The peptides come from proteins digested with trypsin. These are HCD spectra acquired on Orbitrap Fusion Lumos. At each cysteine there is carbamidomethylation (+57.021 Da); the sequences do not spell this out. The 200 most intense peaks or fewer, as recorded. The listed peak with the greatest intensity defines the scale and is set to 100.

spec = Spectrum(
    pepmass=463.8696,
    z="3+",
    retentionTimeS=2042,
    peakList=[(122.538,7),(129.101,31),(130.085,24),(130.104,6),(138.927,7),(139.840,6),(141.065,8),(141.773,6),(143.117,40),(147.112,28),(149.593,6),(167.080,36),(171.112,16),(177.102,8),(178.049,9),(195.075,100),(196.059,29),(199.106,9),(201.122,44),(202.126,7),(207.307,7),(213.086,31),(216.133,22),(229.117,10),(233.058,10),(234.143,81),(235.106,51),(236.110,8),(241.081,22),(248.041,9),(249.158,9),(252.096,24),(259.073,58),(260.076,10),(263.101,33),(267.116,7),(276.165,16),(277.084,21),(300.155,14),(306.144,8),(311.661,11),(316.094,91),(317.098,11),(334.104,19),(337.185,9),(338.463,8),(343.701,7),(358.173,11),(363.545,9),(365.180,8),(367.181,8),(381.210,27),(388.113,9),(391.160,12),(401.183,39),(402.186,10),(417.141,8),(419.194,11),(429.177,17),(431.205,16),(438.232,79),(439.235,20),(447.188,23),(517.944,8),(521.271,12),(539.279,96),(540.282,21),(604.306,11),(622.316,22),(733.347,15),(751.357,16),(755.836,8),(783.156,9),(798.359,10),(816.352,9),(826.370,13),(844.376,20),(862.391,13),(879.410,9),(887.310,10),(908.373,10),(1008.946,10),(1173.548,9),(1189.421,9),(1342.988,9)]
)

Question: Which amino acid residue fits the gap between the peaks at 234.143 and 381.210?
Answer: Taking the difference yields 147.067, in agreement with phenylalanine (F), residue mass 147.068.

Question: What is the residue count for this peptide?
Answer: 12 residues in total.

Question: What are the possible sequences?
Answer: EM[+15.9949]GLQEM[+15.9949]TGFSK, 0.99

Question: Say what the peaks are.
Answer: 147.112 = y_1; 234.143 = y_2; 381.210 = y_3; 438.232 = y_4; 539.279 = y_5; 277.084 = b_2; 334.104 = b_3; 447.188 = b_4; 129.101 = y_1-H2O; 130.085 = y_1-NH3; 216.133 = y_2-H2O; 521.271 = y_5-H2O; 622.316 = y_6-CH4SO; 751.357 = y_7-CH4SO; 879.410 = y_8-CH4SO; 213.086 = b_2-CH4SO; 259.073 = b_2-H2O; 316.094 = b_3-H2O; 429.177 = b_4-H2O; 419.194 = a_4; 306.144 = int. TGF; 130.104 = y_1-H2O isotope; 260.076 = b_2-H2O isotope; 317.098 = b_3-H2O isotope; 439.235 = y_4 isotope; 540.282 = y_5 isotope

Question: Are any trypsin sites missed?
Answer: Zero missed sites.